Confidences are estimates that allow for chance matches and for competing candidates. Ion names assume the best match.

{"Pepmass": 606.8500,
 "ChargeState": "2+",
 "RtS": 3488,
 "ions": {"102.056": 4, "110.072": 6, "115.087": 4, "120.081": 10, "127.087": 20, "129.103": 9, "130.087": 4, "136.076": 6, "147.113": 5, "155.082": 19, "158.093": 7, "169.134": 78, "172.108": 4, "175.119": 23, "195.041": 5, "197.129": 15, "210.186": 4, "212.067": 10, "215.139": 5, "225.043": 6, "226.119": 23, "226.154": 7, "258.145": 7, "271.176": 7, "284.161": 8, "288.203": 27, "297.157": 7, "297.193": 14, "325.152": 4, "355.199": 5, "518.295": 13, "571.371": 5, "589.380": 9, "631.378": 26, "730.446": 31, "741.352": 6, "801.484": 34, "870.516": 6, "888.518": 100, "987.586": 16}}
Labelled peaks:
mz,ion
175.119,y1
288.203,y2
518.295,y4
631.378,y5
730.446,y6
801.484,y7
888.518,y8
987.586,y9
226.119,b3
158.093,y1-NH3
271.176,y2-NH3
127.087,GP-CO internal
155.082,GP internal
169.134,PV-CO internal
197.129,PV internal
215.139,LT internal
258.145,VSA internal
284.161,PVS internal
355.199,PVSA internal
102.056,imm. E
Plausible peptides:
1. AGPVSAVLTELR - very strong
Modifications: none
Calculated mass: 1211.6874 Da
Precursor mass error: -1.6 ppm
Intensity explained: 78%
Cleavages seen: 8 of 11
Protein match: C-X-C motif chemokine 6 (CXCL6, P80162)
Location: 37-48
Protein's organism: Homo sapiens
Neutral mass: 1211.685 Da

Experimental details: Derived from Homo sapiens. Recorded for this sample: material: cell culture supernatant; extract: secreted protein fraction; treatment: interleukin 1-beta; method: data-dependent LC-MS/MS, Q Exactive, label-free. How were the ions fragmented? By HCD.